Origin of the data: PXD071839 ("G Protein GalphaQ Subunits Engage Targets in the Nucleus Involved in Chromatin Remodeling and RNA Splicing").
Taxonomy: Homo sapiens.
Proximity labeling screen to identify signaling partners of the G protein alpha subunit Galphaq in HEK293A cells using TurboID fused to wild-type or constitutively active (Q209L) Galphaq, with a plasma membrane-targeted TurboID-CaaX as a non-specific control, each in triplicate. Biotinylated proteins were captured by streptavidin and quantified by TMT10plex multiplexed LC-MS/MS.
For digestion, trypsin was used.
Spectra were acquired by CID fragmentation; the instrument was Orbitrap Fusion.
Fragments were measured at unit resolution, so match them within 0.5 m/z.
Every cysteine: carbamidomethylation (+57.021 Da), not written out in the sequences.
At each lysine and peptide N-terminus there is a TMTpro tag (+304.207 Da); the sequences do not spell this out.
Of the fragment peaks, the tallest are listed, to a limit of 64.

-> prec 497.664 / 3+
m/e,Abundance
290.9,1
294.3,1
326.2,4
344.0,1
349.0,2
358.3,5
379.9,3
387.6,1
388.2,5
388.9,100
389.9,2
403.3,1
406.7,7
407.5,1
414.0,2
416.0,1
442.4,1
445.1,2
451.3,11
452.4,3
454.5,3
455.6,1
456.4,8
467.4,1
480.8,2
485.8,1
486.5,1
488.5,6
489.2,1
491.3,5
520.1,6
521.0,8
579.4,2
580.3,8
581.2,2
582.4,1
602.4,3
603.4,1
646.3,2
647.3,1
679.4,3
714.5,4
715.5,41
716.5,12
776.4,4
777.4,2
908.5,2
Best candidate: LLAIPVEK 0.99
Modifications: only the fixed ones
Monoisotopic mass: 1489.9729 Da
Intensity explained: 77%
Bonds covered: 5 of 7
Source protein: WD repeat and HMG-box DNA-binding protein 1 (WDHD1, O75717)
Residues: 201-208
Interpreted peaks: y1 = 451.3 | y2 = 580.3 | y3 = 679.4 | y4 = 776.4 | y4^2 = 388.9 | y5^2 = 445.1 | b3 = 602.4 | b4 = 715.5 | b4^2 = 358.3 | b5^2 = 406.7 | b6^2 = 456.4 | b7^2 = 521.0 | y1+i = 452.4 | y2+i = 581.2 | b3+i = 603.4 | b4+i = 716.5 | y4+i = 777.4